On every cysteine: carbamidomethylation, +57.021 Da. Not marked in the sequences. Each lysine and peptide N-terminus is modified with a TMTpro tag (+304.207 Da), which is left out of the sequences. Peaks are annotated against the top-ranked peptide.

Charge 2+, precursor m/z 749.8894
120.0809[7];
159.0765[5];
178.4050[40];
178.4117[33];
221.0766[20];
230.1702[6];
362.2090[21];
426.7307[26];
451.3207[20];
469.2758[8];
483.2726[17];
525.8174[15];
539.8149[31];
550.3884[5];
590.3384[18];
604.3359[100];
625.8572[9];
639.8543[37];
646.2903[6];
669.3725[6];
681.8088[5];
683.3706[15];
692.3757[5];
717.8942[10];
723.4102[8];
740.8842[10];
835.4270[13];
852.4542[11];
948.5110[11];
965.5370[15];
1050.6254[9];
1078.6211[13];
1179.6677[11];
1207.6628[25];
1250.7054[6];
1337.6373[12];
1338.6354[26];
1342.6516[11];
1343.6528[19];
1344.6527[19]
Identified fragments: y2 +SD 221.0766, b3 +RFD 723.4102, b4 +E 852.4542, b5 +I 965.5370, b5++ 483.2726, b6 +L 1078.6211, b6++ 539.8149, b7 +E 1207.6628, b7++ 604.3359, b8++ +A 639.8543, b9++ +S 683.3706, b4-NH3 835.4270, b5-NH3 948.5110, a6 1050.6254, a7 1179.6677, parent-H2O++ 740.8842, int. AS 159.0765, immonium F 120.0809
Sequence: RFDEILEASD
Confidence in the match: near certain
Molecular formula: C59[13C]7H104N14[15N]2O23 | Error: +0.4 ppm | Share of listed intensity explained: 52% | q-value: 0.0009 | Protein match: Pyruvate kinase PKM (PKM, P14618) | Organism: Homo sapiens | Observed mass: 1497.764 Da | Stretches of unproven order: R1-D3

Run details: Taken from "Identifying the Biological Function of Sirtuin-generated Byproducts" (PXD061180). Sample source (organism): Homo sapiens. Experimental condition: strain: HCT116; material: cell lysate; extract: soluble fraction after 48-58 °C heat gradient; multiplexed treatments: water control, O-acetyl-ADP-ribose, ADP-ribose, nicotinamide, NAD, AMP (1 mM each). Digestion: trypsin. Fragmentation by HCD; spectra measured on Orbitrap Fusion Lumos.